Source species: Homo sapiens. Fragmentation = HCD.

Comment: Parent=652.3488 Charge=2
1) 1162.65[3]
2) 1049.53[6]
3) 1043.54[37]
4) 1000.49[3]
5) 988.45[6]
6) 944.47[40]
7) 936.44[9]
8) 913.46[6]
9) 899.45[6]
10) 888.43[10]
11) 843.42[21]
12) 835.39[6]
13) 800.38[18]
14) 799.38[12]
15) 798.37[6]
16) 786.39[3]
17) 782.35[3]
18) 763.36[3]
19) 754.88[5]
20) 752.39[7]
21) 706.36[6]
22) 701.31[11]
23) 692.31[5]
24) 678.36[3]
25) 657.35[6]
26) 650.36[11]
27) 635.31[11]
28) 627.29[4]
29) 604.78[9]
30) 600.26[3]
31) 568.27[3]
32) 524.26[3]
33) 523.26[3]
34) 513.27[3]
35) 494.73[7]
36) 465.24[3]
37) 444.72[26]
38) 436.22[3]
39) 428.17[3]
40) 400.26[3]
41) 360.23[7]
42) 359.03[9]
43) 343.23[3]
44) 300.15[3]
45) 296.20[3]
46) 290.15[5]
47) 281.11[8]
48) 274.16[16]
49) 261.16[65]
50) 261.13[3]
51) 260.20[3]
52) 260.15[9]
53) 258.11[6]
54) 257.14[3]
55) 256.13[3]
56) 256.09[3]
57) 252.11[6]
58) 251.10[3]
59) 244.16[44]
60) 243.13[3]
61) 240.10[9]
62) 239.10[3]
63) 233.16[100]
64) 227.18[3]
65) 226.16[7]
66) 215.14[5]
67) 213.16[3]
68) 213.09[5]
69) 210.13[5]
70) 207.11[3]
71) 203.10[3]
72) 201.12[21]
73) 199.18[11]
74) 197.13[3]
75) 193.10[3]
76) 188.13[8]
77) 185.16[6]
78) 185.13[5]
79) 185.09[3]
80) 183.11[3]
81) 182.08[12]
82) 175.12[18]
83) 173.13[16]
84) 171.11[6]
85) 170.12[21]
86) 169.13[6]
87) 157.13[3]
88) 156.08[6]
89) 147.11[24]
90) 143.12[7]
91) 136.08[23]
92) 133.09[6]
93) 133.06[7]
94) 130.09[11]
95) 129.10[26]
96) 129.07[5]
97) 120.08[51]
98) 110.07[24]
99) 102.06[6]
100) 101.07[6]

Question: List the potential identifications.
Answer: FIVTGEEQGVPK
Confidence: almost certain
Other possibilities: none close

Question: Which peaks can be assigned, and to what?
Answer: 101.07 is Imm-Q; 102.06 is Imm-E; 120.08 is Imm-F; 129.10 is y(1)-H2O; 130.09 is y(1)-NH3; 147.11 is y(1); 169.13 is int VP-CO; 173.13 is int VT-CO; 183.11 is int VT-H2O; 185.16 is int IV-CO; 197.13 is int VP; 201.12 is int VT; 213.16 is int IV; 226.16 is y(2)-H2O; 233.16 is a(2); 240.10 is int EQ-H2O; 244.16 is y(2); 258.11 is int EQ; 261.16 is b(2); 343.23 is y(3); 360.23 is b(3); 400.26 is y(4); 513.27 is y(10)-H2O^2; 657.35 is y(6); 786.39 is y(7); 843.42 is y(8); 944.47 is y(9); 1043.54 is y(10)

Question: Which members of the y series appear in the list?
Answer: y1, y2, y3, y4, y6, y7, y8, y9 and y10.

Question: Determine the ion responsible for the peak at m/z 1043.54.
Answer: The peak at m/z 1043.54 belongs to y(10), i.e. the last 10 residues (VTGEEQGVPK), charge 1+.

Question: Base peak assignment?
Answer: The identity of the m/z 233.16 peak is a(2): the first 2 residues (FI), charge 1+, minus CO.